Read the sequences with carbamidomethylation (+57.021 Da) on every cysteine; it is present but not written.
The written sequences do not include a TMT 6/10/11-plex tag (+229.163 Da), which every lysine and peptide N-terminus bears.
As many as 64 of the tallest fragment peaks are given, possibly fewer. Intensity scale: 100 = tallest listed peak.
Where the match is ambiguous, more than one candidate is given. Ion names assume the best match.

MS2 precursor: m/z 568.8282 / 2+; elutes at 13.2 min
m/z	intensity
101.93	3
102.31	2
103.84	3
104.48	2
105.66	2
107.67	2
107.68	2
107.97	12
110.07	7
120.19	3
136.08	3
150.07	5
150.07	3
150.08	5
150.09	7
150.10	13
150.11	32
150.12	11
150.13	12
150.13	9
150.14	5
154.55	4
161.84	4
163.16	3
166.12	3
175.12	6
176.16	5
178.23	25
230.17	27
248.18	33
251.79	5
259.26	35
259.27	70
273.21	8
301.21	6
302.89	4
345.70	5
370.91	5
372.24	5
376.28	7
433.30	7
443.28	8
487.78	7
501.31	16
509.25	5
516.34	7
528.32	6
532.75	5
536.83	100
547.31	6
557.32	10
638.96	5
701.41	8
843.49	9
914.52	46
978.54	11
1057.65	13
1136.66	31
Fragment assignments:
* 230.17 = cleaved tag
* 273.21 = a1
* 301.21 = b1
* 372.24 = b2
* 376.28 = y1
* 433.30 = y2
* 443.28 = b3
* 516.34 = y3-64
* 536.83 = prec-64^2+
* 557.32 = b4
* 701.41 = y5-64
* 1136.66 = prec
Best hit: AAANM[Oxidation]GK (0.90)
Mods: oxidation on M5 | Calculated monoisotopic mass: 1135.6425 Da | Mass error: -0.6 ppm | Explained intensity: 32% | Residues whose order the peaks leave open: none

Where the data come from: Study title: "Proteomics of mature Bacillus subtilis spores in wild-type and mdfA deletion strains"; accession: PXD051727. The material is from Bacillus subtilis PY79. Sample details: strain: PY79; material: mature spores; extract: high pH reversed-phase peptide fraction; fraction: 4. Protease: trypsin. The mass spectrometer used for acquisition was Orbitrap Fusion.